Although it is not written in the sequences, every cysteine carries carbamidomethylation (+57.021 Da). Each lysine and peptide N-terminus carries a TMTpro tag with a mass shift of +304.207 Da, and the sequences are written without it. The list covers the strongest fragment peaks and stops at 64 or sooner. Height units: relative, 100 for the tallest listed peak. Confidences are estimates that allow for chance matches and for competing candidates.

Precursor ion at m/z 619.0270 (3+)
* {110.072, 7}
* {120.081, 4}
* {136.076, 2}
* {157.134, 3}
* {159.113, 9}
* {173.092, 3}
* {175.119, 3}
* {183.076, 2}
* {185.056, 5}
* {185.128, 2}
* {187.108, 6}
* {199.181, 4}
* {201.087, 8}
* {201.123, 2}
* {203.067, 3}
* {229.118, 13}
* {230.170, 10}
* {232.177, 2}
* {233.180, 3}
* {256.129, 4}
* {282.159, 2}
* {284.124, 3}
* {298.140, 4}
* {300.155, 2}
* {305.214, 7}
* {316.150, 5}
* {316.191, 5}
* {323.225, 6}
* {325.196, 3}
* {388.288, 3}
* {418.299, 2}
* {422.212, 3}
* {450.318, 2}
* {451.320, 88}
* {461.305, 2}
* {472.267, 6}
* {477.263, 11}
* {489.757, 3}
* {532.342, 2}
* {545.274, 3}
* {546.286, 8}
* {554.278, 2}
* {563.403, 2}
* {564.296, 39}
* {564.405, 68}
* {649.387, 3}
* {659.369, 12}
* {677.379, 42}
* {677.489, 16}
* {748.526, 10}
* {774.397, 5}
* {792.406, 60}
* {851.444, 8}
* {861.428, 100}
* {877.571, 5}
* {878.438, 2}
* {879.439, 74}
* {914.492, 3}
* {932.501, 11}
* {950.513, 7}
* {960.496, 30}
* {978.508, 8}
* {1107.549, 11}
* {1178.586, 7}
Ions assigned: 451.320 (y1 +K), 564.405 (y2 +I), 677.489 (y3 +L), 748.526 (y4 +A), 877.571 (y5 +E), 532.342 (y7++ +SV), 477.263 (b2 +GD), 564.296 (b3 +S), 677.379 (b4 +L), 792.406 (b5 +D), 879.439 (b6 +S), 978.508 (b7 +V), 1107.549 (b8 +E), 1178.586 (b9 +A), 546.286 (b3-H2O), 659.369 (b4-H2O), 774.397 (b5-H2O), 861.428 (b6-H2O), 960.496 (b7-H2O), 649.387 (a4), 851.444 (a6), 950.513 (a7), 157.134 (int. AL-CO), 159.113 (int. SV-CO), 173.092 (int. EA-CO), 183.076 (int. EA-H2O), 185.056 (int. DS-H2O), 185.128 (int. AL), 187.108 (int. SV), 201.087 (int. EA), 201.123 (int. SL), 203.067 (int. DS), 229.118 (int. LD), 298.140 (int. DSL-H2O), 300.155 (int. VEA), 316.150 (int. DSL), 305.214 (whole tag)
Ranking:
* GDSLDSVEALIK (low, 50%)
* GDSLDSVEALLK (low, 50%)
The I/L forms fit the peaks equally well.
Neutral mass: 1854.059 Da

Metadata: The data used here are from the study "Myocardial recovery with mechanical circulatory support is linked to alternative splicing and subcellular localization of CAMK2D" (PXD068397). The sample was obtained from Homo sapiens. Protease for the digest: trypsin. The instrument used was Q Exactive HF-X. The peak lists were processed by MaxQuant, which moves fragments of known charge to their 1+ m/z.